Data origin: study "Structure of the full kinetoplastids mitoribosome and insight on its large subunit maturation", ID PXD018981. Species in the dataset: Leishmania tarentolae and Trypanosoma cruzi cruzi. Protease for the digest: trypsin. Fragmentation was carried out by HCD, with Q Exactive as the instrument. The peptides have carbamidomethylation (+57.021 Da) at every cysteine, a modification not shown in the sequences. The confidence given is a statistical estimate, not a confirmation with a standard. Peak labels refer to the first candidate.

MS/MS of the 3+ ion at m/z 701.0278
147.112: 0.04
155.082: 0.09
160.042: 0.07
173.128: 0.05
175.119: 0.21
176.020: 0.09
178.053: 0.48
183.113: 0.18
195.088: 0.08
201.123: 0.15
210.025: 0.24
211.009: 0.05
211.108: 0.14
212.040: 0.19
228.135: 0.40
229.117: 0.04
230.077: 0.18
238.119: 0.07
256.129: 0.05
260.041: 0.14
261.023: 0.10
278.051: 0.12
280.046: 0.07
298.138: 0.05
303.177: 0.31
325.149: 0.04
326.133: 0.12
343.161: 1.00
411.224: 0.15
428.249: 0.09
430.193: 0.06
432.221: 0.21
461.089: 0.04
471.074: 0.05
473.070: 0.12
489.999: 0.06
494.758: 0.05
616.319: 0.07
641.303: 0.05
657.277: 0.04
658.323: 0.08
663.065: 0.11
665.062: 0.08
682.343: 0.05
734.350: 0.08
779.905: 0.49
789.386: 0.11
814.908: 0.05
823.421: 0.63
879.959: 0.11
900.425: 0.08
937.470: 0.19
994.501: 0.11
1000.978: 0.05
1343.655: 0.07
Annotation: 175.119: y_1 +R, 303.177: y_2 +Q, 432.221: y_3 +E, 494.758: y_8^2+, 616.319: y_10^2+ +KD, 779.905: y_13^2+ +PVM, 823.421: y_14^2+ +S, 879.959: y_15^2+ +I, 937.470: y_16^2+ +D, 994.501: y_17^2+ +N, 228.135: b_2 +LN, 343.161: b_3 +D, 814.908: y_14-17^2+, 211.108: b_2-17, 325.149: b_3-18, 326.133: b_3-17, 173.128: int(IS-28), 183.113: int(IS-18), 201.123: int(IS), 229.117: int(DI), 230.077: int(ND), 428.249: int(KDAI), 430.193: int(NDIS)
Best candidate: LNDISPVMKDAIRTDEQR
How sure: high, 99%
Molecular formula: C87H149N27O31S
Theoretical neutral mass: 2100.0634 Da
Error: -0.8 ppm
Intensity explained: 61%
Backbone bonds with an ion: 10 of 17
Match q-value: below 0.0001
From protein: GTP-binding protein-like protein (LtaPh_2602600, A0A640KJ98)
Residues: 101-118
Species: Leishmania tarentolae